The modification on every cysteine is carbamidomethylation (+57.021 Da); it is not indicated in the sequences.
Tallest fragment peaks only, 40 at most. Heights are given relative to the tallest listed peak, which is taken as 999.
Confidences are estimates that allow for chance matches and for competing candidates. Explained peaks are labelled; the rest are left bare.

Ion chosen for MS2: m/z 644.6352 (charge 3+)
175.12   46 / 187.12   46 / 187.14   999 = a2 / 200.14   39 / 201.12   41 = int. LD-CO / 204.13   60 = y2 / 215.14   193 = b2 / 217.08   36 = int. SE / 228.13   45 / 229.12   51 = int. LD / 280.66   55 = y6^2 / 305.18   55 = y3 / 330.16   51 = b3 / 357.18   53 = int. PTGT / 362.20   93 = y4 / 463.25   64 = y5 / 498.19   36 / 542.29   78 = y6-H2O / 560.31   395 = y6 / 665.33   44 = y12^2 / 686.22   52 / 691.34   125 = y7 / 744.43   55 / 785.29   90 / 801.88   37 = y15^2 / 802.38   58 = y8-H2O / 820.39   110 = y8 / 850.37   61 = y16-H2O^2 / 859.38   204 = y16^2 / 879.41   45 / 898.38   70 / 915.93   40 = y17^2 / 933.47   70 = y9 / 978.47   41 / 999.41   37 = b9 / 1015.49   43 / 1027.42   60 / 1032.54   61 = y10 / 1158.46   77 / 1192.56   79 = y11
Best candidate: TLDSEGHCVLEMPTGTGK, probability 99%
Modified residues: only the fixed ones | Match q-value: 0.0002 | Precursor neutral mass: 1930.884 Da

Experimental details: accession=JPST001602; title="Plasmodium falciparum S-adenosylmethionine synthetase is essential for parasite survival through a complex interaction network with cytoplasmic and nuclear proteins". Experimental condition: organism: Plasmodium falciparum; strain: NF54; extract: streptavidin pull-down of biotinylated proteins; method: nanoLC-MS/MS Orbitrap Exploris 480 DDA positive mode. enzyme=trypsin. Tandem mass spectra were obtained by HCD.